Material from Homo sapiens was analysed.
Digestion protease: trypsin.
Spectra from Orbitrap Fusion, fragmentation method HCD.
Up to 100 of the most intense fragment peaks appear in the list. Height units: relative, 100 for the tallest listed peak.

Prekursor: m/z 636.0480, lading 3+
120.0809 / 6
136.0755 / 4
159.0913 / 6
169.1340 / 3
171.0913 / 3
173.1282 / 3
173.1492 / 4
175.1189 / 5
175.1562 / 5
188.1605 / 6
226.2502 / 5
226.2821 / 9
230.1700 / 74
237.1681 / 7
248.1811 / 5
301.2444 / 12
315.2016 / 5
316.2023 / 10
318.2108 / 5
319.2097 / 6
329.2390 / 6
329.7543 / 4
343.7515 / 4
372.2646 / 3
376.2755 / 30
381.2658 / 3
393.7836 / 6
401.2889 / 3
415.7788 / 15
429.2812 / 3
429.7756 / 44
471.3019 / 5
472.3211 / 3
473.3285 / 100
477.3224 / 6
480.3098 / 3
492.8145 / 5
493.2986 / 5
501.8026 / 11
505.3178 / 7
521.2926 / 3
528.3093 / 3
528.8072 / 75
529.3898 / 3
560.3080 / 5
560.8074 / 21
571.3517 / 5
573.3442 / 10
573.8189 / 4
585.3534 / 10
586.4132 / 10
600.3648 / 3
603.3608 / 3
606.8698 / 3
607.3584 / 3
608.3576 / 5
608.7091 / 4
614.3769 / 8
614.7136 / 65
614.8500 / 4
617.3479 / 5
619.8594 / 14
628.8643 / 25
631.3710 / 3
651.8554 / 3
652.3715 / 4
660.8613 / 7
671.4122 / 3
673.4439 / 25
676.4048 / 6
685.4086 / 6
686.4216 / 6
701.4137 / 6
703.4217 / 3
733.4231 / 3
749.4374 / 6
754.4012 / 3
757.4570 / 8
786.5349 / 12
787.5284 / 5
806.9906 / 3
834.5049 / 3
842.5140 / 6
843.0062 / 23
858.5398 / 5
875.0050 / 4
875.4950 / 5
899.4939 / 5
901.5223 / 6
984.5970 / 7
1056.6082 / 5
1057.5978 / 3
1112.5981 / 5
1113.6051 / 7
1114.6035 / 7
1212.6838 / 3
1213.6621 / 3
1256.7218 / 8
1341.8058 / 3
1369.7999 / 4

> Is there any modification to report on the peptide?
Yes, the peptide is modified: a TMT 6/10/11-plex tag on the N-terminus, a TMT 6/10/11-plex tag on K2, oxidation on M5 and a TMT 6/10/11-plex tag on K11.

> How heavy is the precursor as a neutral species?
It comes to 1905.122 Da, via (m/z − 1.00728) × 3.

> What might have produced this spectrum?
[TMT6plex]-VK[TMT6plex]GDM[Oxidation]DISLPK[TMT6plex], 99%

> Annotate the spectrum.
[(376.2755, "y1"), (473.3285, "y2"), (237.1681, "y2 2+"), (586.4132, "y3"), (673.4439, "y4"), (786.5349, "y5"), (329.2390, "b1"), (343.7515, "b2 2+"), (372.2646, "b3 2+"), (858.5398, "b4"), (429.7756, "b4 2+"), (560.8074, "b6 2+"), (617.3479, "b7 2+"), (660.8613, "b8 2+"), (984.5970, "y7-CH4SO"), (1056.6082, "b6-CH4SO"), (1256.7218, "b8-CH4SO"), (651.8554, "b8-H2O 2+"), (1369.7999, "b9-CH4SO"), (301.2444, "a1"), (614.7136, "prec-CH4SO 3+"), (230.1700, "cleaved tag")]

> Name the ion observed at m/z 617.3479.
It is b7 2+ at m/z 617.3479: the first 7 residues (VKGDMDI), charge 2+.

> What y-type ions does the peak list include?
y1, y2, y3, y4 and y5.